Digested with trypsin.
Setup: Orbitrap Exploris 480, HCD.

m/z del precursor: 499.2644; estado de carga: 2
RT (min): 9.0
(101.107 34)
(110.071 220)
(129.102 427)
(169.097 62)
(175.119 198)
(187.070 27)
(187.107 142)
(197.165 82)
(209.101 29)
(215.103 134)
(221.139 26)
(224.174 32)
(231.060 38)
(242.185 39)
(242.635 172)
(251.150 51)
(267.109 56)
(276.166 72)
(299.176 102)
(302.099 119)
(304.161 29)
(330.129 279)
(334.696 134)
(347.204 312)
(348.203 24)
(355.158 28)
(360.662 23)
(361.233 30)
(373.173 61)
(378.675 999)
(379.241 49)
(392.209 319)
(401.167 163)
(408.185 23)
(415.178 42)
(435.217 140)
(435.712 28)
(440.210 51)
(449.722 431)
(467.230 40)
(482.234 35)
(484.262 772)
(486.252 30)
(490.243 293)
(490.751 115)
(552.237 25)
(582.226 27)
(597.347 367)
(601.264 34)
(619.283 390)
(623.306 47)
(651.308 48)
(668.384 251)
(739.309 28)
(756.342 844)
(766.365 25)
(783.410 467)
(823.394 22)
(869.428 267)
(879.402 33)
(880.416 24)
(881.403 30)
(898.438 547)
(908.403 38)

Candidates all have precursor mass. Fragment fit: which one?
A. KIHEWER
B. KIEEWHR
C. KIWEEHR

A, peptide KIHEWER.

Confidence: very strong
Identified fragments: 101.107: a1 | 110.071: H immonium | 175.119: y1 | 224.174: b2-18 | 242.185: b2 | 304.161: y2 | 361.233: b3-18 | 378.675: y5^2 | 379.241: b3 | 435.217: y6^2 | 490.243: y3 | 490.751: precursor-17^2 | 582.226: int HEWE | 619.283: y4 | 739.309: y5-17 | 756.342: y5 | 869.428: y6
Looks chimeric with: VDDALHATR (2+), giving 215.103: b2 | 276.166: y2 | 330.129: b3 | 347.204: y3 | 401.167: b4 | 484.262: y4 | 597.347: y5 | 651.308: b6 | 668.384: y6 | 783.410: y7 | 823.394: b8 | 898.438: y8